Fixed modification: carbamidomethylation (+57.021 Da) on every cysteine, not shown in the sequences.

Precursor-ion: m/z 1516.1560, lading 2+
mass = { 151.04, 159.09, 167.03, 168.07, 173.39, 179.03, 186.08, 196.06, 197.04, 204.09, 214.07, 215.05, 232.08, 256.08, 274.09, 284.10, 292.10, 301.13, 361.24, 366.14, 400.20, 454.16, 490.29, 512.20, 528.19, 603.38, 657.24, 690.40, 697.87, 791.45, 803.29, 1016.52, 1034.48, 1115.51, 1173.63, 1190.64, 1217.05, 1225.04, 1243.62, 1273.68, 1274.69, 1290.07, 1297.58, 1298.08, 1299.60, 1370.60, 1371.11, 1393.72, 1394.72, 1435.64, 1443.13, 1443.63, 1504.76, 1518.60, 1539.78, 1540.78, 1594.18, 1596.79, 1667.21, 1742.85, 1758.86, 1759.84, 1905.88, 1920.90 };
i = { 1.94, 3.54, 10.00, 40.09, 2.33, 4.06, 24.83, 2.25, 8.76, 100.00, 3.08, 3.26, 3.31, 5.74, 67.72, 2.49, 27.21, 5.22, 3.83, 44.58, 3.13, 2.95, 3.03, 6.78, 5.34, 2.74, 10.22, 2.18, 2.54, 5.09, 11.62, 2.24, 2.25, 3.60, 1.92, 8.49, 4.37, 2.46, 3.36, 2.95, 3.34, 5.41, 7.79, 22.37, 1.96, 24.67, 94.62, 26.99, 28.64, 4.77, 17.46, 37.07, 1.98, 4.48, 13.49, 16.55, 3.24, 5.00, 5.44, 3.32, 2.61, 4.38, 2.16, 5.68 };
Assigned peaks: {"y3": 361.24, "y4": 490.29, "y5": 603.38, "y6": 690.40, "y7": 791.45, "b2": 301.13, "b3": 400.20, "b2-NH3": 284.10, "HexNAc-2H2O oxonium": 168.07, "HexNAc-H2O oxonium": 186.08, "HexNAc oxonium": 204.09, "NeuAc-H2O oxonium": 274.09, "NeuAc oxonium": 292.10, "HexHexNAc oxonium": 366.14, "HexHexNAcFuc oxonium": 512.20, "Hex2HexNAc oxonium": 528.19, "HexHexNAcNeuAc oxonium": 657.24, "Y0": 1190.64, "Y1": 1393.72, "Y1+Fuc": 1539.78, "Y2": 1596.79, "Y2+Fuc": 1742.85, "Y3": 1758.86, "Y4": 1920.90, "immonium W": 159.09, "Y1 isotope": 1394.72, "Y1+Fuc isotope": 1540.78}
Ranked matches:
1. WNVTSLETLK, glycosylated (about 1841 Da of glycan, composition uncertain), probable
Measured neutral mass: 3030.297 Da

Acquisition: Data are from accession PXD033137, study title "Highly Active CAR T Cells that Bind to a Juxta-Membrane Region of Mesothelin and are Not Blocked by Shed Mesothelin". The sample is from Homo sapiens. The study maps the protease cleavage sites that release shed mesothelin (MSLN) from cells, to support an antibody and CAR T cells that bind the juxta-membrane region. Shed MSLN was immunoaffinity-purified from patient ascites, fractionated and trypsin-digested to identify its C-terminal ends by LC-MS. The sample: extract: anti-MSLN affinity-purified shed MSLN, trypsin digest; fraction: fraction 5. Digestion: trypsin. Instrument of acquisition: Orbitrap Fusion.